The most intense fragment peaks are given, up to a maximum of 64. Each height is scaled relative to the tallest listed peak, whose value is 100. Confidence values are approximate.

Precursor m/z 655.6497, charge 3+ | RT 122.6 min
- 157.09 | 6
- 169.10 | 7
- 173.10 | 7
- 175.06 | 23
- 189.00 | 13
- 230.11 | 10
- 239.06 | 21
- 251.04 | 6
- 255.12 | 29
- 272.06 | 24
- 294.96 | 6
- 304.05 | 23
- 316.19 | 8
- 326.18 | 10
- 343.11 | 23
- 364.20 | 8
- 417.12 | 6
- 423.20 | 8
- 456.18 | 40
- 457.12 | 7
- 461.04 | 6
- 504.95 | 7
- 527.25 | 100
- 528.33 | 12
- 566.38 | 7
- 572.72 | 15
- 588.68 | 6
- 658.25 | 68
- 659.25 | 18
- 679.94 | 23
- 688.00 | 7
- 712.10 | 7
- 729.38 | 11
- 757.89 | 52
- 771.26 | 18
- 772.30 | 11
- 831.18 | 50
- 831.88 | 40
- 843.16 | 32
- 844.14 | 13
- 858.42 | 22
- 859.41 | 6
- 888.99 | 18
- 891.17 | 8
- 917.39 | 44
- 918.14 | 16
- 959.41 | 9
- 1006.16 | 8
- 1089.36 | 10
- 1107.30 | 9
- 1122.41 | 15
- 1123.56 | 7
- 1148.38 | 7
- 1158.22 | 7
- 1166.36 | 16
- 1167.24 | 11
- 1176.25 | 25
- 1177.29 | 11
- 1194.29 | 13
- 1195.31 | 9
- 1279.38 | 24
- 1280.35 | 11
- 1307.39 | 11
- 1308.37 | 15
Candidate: MGDFGVVDYTSLMALAPR plus a sodium ion in place of a proton (+21.982 Da), site not determined
Match confidence: 0.90
Other contenders: none found
Protein: Putative major head protein (ORF122, F1D1E5)
Protein positions: 4-21
Observed mass: 1963.927 Da
Peak annotations: 157.09 = y1-H2O, 175.06 = y1, 189.00 = b2, 272.06 = y2, 304.05 = b3, 326.18 = y3-NH3, 343.11 = y3, 456.18 = y4, 457.12 = y4 isotope, 527.25 = y5, 528.33 = y5 isotope, 588.68 = b11-H2O++, 658.25 = y6, 659.25 = y6 isotope, 679.94 = y12++, 729.38 = y13++, 757.89 = y14++, 771.26 = y7, 772.30 = y7 isotope, 831.18 = y15++, 843.16 = b8, 844.14 = b8 isotope, 858.42 = y8, 859.41 = y8 isotope, 888.99 = y16++, 917.39 = y17++, 959.41 = y9, 1006.16 = b9, 1089.36 = b10-H2O, 1107.30 = b10, 1122.41 = y10, 1123.56 = y10 isotope, 1194.29 = b11, 1195.31 = b11 isotope, 1307.39 = b12

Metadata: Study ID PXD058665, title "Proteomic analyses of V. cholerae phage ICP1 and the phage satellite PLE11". Organisms in this study: Vibrio cholerae O1 biovar El Tor str. N16961 and Vibrio phage ICP1_2006_E. Sample conditions: strain: ICP1_2006_Dha_E deltaCRISPR deltacas2-3; material: purified ICP1 virions; genotype: PLE-negative host; treatment: infection with ICP1_2006_Dha_E deltaCRISPR deltacas2-3 at MOI 2.5. The enzyme used for digestion was trypsin. Instrument: Orbitrap Fusion Lumos, HCD. Low-resolution MS/MS; allow 0.5 m/z on fragment masses.